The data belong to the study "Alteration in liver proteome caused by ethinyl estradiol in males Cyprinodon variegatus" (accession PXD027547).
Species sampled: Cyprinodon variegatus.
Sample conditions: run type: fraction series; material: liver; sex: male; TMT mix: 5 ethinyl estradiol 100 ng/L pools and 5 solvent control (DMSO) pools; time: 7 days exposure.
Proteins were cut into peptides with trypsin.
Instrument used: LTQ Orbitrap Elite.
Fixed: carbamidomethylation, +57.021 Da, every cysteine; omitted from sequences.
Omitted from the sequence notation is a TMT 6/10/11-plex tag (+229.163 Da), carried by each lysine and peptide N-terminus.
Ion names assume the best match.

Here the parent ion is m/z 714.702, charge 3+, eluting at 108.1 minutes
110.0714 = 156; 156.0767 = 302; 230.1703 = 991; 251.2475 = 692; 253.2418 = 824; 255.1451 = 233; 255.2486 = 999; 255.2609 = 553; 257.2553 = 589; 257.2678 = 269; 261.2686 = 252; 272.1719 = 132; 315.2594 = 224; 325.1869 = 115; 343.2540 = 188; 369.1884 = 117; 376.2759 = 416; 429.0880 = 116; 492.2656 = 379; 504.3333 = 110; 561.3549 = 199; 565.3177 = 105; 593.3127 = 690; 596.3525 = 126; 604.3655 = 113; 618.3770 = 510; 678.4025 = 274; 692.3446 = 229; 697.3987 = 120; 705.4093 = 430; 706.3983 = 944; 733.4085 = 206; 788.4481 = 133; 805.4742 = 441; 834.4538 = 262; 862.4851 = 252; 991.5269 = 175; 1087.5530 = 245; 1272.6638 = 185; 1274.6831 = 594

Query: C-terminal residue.
K, that is, lysine.

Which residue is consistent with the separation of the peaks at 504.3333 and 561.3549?
The peaks are 57.0216 apart, matching glycine (G) with residue mass 57.0215.

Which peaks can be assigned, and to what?
mz,ion
230.1703,intact tag
376.2759,y(1)
492.2656,b(2)
504.3333,y(2)
561.3549,y(3)
565.3177,a(3)
593.3127,b(3)
618.3770,y(4)
678.4025,a(4)
705.4093,y(5)
706.3983,b(4)
788.4481,y(6)-CH4SO
862.4851,b(6)
991.5269,b(7)
1087.5530,b(9)-H2O

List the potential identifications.
FDTLVGEGGGQM[Oxidation]SGGQK 0.99

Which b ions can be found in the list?
b2, b3, b4, b6 and b7.

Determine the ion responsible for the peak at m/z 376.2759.
m/z 376.2759 is assigned as y(1), that is, the last residue (K), charge 1+.

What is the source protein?
ATP-binding cassette, sub-family B (MDR/TAP), member 11b (A0A3Q2CPV8), residues 564 to 580; number of other genes with the same peptide: 7.